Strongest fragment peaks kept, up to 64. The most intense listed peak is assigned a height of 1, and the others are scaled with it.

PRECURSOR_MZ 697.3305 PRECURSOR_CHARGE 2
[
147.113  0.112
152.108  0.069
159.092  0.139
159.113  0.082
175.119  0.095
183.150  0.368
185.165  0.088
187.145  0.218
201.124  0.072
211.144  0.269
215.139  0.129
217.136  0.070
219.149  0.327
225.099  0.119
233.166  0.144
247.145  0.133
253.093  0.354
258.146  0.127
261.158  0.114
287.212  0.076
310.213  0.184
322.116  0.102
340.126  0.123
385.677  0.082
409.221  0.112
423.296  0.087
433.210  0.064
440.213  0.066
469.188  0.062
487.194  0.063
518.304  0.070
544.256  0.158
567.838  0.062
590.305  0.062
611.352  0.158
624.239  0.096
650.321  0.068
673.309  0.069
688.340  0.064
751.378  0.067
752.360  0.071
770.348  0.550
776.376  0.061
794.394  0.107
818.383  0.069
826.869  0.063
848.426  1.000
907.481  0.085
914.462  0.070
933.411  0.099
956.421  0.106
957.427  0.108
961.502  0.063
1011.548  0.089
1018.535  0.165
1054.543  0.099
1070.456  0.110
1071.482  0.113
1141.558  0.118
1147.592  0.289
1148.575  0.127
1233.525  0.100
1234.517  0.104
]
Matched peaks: 253.093 [b(2)], 159.092 [W immonium], 258.146 [y(2)-NH3], 340.126 [b(3)], 225.099 [a(2)], 1141.558 [y(9)], 147.113 [y(1)], 794.394 [y(6)], 322.116 [b(3)-H2O], 1054.543 [y(8)], 933.411 [b(8)], 907.481 [y(7)], 487.194 [b(4)], 469.188 [b(4)-H2O], 776.376 [y(6)-H2O]
Leading candidate: DHSFLGFEWQK (99%)
Explained intensity: 20%
Backbone bonds with an ion: 6 of 10

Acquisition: The sample is from Mus musculus. Proteins were subjected to digestion with trypsin. The peptide ions were fragmented by HCD; the mass spectrometer was Orbitrap Exploris 480.